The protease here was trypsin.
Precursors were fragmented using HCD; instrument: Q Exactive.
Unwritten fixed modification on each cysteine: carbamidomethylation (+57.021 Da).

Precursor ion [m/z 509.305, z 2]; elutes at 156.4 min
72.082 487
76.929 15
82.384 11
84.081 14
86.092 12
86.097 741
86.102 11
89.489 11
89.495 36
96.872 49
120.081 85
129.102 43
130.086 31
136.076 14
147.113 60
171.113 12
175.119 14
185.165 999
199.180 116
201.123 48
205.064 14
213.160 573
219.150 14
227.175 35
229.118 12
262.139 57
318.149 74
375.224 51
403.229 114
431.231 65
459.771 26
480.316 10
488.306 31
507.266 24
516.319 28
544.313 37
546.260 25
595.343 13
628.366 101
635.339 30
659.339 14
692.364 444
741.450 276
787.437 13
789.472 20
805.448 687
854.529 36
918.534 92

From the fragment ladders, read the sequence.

For precursor m/z 509.305 and charge 2+: neutral mass 1016.595 Da.

The y ladder begins at 19.018 (water plus a proton) and is read from the C-terminus:
y1 147.113: +128.095 = K
y2 262.139: +115.026 = D
y3 375.224: +113.085 = L/I
y4 488.306: +113.082 = L/I
y5 635.339: +147.033 = M(+15.99)
y6 692.364: +57.025 = G
y7 805.448: +113.084 = L/I
y8 918.534: +113.086 = L/I
What is left from the last y ion to MH+: 99.07 = V

Matched to VLIGM[+15.9949]LLDK, 1016.594 Da calc. Telling L from I takes more than these masses.

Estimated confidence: near certain, 99%
Assignments: 147.11 y1 | 262.14 y2 | 375.22 y3 | 488.31 y4 | 635.34 y5 | 692.36 y6 | 805.45 y7 | 403.23 y7^2 | 918.53 y8 | 459.77 y8^2 | 213.16 b2 | 129.10 y1-H2O | 130.09 y1-NH3 | 628.37 y6-CH4SO | 741.45 y7-CH4SO | 787.44 y7-H2O | 854.53 y8-CH4SO | 185.17 a2 | 171.11 IG internal | 199.18 LI-CO internal | 201.12 LD-CO internal | 205.06 GM[+15.9949] internal | 227.18 LI internal | 229.12 LD internal | 318.15 IGM[+15.9949] internal | 431.23 LIGM[+15.9949] internal | 72.08 imm(V) | 84.08 imm(K-NH3) | 86.10 imm(L/I)